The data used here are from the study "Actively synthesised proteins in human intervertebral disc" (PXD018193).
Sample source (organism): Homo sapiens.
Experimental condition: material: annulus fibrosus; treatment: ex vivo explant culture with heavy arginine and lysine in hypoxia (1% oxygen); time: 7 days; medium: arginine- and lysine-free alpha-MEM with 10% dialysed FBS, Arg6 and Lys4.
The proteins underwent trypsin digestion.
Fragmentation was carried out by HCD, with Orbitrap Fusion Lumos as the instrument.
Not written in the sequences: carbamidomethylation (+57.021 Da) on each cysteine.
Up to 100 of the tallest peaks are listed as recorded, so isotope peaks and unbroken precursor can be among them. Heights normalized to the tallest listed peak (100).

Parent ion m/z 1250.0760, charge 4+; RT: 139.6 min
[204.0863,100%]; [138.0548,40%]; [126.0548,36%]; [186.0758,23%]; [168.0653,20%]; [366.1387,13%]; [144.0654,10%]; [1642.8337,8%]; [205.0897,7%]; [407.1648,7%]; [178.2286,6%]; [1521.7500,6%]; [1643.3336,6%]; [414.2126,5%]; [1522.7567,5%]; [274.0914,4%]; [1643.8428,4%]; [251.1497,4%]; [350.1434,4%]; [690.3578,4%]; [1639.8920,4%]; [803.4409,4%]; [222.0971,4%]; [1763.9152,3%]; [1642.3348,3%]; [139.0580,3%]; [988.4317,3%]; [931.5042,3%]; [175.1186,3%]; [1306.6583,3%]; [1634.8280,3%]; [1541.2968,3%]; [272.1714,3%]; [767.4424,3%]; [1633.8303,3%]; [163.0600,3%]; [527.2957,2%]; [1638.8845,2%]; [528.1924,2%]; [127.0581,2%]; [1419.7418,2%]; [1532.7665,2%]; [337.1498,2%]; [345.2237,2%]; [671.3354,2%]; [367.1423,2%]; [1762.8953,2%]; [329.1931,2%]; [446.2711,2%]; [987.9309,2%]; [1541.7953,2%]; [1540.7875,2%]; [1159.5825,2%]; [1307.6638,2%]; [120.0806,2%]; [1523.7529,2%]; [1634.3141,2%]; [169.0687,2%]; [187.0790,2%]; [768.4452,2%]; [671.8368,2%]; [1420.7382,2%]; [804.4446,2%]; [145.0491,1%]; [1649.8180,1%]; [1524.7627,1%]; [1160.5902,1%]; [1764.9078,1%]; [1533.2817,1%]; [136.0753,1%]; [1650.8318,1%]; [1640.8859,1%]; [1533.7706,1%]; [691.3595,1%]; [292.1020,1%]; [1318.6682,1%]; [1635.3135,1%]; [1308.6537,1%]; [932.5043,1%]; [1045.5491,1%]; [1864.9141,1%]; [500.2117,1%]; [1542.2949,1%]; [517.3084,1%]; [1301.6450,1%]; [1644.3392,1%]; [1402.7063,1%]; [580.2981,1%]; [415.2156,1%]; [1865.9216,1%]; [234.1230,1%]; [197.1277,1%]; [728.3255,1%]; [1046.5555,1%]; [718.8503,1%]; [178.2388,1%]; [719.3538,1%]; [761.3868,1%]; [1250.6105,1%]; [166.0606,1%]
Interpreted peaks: 175.1186 is y1+ +R; 345.2237 is y3+ +GL; 446.2711 is y4+ +T; 517.3084 is y5+ +A; 1318.6682 is y12+; 251.1497 is b2+ +IH; 414.2126 is b3+ +Y; 527.2957 is b4+ +L; 690.3578 is b5+ +Y; 803.4409 is b6+ +L; 931.5042 is b7+ +Q; 1045.5491 is b8+ +N; 1159.5825 is b9+ +N; 580.2981 is b9++; 1306.6583 is b10+ +F; 1419.7418 is b11+ +I; 1649.8180 is b13+ +TE; 1762.8953 is b14+ +L; 1301.6450 is y12-NH3+; 1402.7063 is b11-NH3+; 138.0548 is HexNAc fragment oxonium; 144.0654 is HexNAc fragment oxonium; 168.0653 is HexNAc-2H2O oxonium; 186.0758 is HexNAc-H2O oxonium; 204.0863 is HexNAc oxonium; 366.1387 is HexHexNAc oxonium; 528.1924 is Hex2HexNAc oxonium; 1540.7875 is Y0++; 1642.3348 is Y1++; 197.1277 is PV internal; 120.0806 is immonium F; 136.0753 is immonium Y; 139.0580 is HexNAc fragment oxonium iso1; 169.0687 is HexNAc-2H2O oxonium iso1; 187.0790 is HexNAc-H2O oxonium iso1; 205.0897 is HexNAc oxonium iso1; 367.1423 is HexHexNAc oxonium iso1; 415.2156 is b3+ iso1; 691.3595 is b5+ iso1; 804.4446 is b6+ iso1; 932.5043 is b7+ iso1; 1046.5555 is b8+ iso1; 1160.5902 is b9+ iso1; 1307.6638 is b10+ iso1; 1420.7382 is b11+ iso1; 1541.2968 is Y0++ iso1; 1541.7953 is Y0++ iso2; 1542.2949 is Y0++ iso3; 1642.8337 is Y1++ iso1; 1643.3336 is Y1++ iso2; 1643.8428 is Y1++ iso3; 1650.8318 is b13+ iso1
Call: IHYLYLQNNFITELPVESFQNATGLR plus an N-glycan near 1915 Da; its composition is open, taking the precursor as the M+2 isotope peak
Probability correct: 90%
Also possible: none found